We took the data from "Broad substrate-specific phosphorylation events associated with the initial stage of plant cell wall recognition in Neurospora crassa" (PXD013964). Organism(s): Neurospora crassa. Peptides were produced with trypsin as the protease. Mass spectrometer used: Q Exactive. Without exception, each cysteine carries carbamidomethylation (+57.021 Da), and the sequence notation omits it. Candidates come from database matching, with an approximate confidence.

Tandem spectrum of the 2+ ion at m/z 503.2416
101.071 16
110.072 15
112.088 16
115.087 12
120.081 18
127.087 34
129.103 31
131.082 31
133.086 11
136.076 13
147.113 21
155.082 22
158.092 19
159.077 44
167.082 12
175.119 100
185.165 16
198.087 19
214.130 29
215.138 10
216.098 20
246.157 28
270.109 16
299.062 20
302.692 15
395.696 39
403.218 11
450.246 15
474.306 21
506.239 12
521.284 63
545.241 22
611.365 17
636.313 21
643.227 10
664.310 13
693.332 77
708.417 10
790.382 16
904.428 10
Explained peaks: y1+ +R = 175.119 | y3+ +FQ = 450.246 | y4+ +A = 521.284 | y5+ +D = 636.313 | y6+ +G = 693.332 | y7+ +P = 790.382 | y7++ = 395.696 | y9+ +GG = 904.428 | b2+ +TG = 159.077 | b3+ +G = 216.098 | y1-NH3+ = 158.092 | b3-H2O+ = 198.087 | a2+ = 131.082 | int GP-CO = 127.087 | int GP = 155.082 | int PGD = 270.109 | immonium Q = 101.071 | immonium R-NH3 = 112.088 | immonium F = 120.081
Assignment: TGGPGDAFQR (very strong, 99%)
Mods: none | Theoretical neutral mass: 1004.4676 Da | Precursor mass error: +1.1 ppm | Intensity explained: 63% | Backbone bonds with an ion: 8 of 9 | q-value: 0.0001 | Source protein: F(1)-ATPase inhibitor IF(1), mitochondrial (inh1, V5IRA3) | Species: Neurospora crassa | Observed mass: 1004.469 Da